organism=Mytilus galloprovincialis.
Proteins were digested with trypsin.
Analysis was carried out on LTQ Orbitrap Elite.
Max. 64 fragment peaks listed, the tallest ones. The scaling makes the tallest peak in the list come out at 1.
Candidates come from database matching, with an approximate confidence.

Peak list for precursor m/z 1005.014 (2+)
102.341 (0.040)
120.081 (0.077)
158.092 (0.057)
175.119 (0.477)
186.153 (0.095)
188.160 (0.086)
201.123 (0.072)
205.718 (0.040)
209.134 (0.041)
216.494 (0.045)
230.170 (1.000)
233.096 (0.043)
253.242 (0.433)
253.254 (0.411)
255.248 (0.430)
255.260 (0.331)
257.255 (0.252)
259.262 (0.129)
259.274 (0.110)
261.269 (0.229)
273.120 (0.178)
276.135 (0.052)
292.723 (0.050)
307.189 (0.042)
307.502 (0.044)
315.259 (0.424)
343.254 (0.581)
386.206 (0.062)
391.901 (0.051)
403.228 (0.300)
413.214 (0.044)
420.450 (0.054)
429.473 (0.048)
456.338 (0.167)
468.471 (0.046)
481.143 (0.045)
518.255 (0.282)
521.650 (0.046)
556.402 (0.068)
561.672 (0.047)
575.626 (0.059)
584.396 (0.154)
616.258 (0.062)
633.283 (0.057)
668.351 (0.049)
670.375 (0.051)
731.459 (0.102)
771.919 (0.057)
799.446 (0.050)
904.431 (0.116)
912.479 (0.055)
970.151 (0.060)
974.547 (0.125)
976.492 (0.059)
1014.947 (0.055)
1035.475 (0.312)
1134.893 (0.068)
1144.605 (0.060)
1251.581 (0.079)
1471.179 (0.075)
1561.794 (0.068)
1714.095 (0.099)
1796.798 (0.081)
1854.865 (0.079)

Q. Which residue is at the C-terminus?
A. Arginine (R).

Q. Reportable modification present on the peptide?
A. Yes, it is modified: a TMT 6/10/11-plex tag on the N-terminus.

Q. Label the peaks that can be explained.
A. 120.081: imm(F), 158.092: y1-NH3+, 175.119: y1+, 230.170: intact tag, 273.120: y2-NH3+, 315.259: a1+, 343.254: b1+, 386.206: y3-NH3+, 403.228: y3+, 456.338: b2+, 518.255: y4+, 556.402: a3+, 584.396: b3+, 616.258: y5-NH3+, 633.283: y5+, 731.459: b4+, 904.431: y8+, 974.547: b6+, 1035.475: y9+

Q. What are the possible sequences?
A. [+229.1629]-IIQFQDMTGIDDLDR
Match confidence: very high